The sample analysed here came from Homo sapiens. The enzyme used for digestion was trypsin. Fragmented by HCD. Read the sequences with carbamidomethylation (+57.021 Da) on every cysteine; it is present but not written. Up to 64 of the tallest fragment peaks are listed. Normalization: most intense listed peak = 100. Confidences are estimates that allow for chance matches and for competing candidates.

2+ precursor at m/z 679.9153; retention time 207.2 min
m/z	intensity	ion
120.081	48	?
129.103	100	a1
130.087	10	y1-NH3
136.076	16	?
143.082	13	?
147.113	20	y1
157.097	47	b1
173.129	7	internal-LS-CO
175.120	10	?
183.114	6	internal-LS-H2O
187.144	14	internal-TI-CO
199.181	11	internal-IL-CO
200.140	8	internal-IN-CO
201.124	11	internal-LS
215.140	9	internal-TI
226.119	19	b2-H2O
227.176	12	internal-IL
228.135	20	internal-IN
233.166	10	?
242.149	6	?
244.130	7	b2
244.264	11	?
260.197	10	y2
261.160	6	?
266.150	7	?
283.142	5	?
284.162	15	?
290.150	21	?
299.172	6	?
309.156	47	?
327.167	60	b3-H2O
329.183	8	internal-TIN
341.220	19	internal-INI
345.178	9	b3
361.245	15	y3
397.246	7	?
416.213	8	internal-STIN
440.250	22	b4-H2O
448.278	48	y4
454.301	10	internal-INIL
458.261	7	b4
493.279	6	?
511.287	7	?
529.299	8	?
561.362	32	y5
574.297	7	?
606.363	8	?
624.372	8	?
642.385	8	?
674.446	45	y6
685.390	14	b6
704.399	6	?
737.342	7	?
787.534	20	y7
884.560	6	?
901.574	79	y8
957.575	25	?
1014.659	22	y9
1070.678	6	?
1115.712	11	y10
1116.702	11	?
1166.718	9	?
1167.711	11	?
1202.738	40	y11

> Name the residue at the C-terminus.
Lysine [K].

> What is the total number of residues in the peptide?
Length: 12 residues.

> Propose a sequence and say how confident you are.
[Carbamyl]-ISTINILLSTLK (0.99)

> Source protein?
Nucleolar pre-ribosomal-associated protein 1 (URB1, O60287), residues 237 to 248.

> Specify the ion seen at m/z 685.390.
Ion: b6. m/z: 685.390. Corresponds to the first 6 residues (ISTINI), charge 1+.